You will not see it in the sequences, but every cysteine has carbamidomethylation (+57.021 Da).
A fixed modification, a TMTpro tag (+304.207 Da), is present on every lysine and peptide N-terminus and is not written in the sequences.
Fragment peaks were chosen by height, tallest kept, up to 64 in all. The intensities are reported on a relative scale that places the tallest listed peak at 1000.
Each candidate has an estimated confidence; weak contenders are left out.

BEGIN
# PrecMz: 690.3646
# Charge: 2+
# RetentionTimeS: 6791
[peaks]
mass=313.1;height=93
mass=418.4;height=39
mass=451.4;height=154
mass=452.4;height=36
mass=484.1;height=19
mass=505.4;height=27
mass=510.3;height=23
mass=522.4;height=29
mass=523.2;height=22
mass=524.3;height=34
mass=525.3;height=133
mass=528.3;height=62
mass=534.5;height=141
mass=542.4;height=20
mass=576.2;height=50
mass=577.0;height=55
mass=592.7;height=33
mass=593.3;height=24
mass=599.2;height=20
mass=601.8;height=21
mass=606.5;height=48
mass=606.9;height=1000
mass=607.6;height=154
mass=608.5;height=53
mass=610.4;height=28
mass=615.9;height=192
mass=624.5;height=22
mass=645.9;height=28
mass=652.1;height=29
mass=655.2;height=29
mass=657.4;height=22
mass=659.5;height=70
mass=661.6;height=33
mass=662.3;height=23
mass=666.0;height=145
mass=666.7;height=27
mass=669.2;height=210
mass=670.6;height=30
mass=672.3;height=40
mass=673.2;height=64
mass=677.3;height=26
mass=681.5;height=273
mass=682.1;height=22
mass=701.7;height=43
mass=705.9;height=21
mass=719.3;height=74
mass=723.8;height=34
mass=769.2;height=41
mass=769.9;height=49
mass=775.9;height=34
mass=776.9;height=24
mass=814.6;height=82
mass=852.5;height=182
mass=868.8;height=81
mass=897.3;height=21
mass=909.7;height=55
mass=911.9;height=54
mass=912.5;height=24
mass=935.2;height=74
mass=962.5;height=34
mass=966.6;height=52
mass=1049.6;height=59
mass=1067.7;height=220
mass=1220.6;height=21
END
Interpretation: LSAIYGGTYM (confident, 99%)
PTMs: only the fixed ones | Monoisotopic mass: 1378.7127 Da | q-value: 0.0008 | Order not fixed by the main ion series: A3-Y5, Y9-M10
Annotated peaks:
  313.1 y2
  418.4 b1
  505.4 b2
  510.3 y5-H2O
  528.3 y5
  673.2 y6-H2O
  681.5 precursor-H2O 2+
  852.5 b5
  909.7 b6
  962.5 y9
  966.6 b7
  1049.6 b8-H2O
  1067.7 b8

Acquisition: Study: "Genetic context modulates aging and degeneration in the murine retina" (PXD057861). The sample material stems from Mus musculus. Experimental condition: material: retina; mixed conditions: nine mouse strains at 4, 12 and 18 months, both sexes, plus pooled carrier channel. The peptides come from proteins digested with trypsin. Peptides were fragmented with CID and the spectra were recorded on Orbitrap Eclipse. Fragment tolerance: 0.5 m/z.